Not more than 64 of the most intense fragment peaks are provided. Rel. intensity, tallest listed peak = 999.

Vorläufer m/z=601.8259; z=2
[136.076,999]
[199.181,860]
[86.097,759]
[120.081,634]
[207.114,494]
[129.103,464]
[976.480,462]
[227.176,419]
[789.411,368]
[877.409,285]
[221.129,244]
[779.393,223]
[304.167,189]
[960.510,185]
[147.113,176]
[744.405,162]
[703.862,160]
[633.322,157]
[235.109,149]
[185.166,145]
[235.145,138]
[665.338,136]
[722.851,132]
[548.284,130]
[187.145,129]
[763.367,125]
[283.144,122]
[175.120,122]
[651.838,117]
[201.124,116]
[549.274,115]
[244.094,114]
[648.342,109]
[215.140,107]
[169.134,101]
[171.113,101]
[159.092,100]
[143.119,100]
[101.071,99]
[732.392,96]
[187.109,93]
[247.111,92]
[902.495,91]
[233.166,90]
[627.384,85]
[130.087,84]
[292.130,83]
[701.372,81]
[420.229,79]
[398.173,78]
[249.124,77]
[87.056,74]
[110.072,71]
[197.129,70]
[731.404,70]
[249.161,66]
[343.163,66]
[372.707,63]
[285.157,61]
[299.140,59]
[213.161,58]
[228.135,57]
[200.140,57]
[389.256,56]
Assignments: 147.113 is y1+, 420.229 is y3+, 549.274 is y4+, 648.342 is y5+, 763.367 is y6+, 877.409 is y7+, 976.480 is y8+, 227.176 is b2+, 129.103 is y1-H2O+, 130.087 is y1-NH3+, 199.181 is a2+, 86.097 is imm. L/I, 87.056 is imm. N
Top candidate: LIVNDVEC[+57.0215]IK (75%) / LIVNDVEC[+57.0215]LK (20%)
Measured neutral mass: 1201.637 Da

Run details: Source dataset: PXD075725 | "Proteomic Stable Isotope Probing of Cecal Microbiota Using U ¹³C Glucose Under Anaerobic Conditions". Experimental condition: organism: mouse cecal microbiota; treatment: 100% U-13C glucose labelling; medium: deoxygenated M9 medium with 0.3 g/L sodium thioglycolate; setting: anaerobic incubation. The peptides come from proteins digested with trypsin. Acquisition: HCD on Orbitrap Fusion Lumos.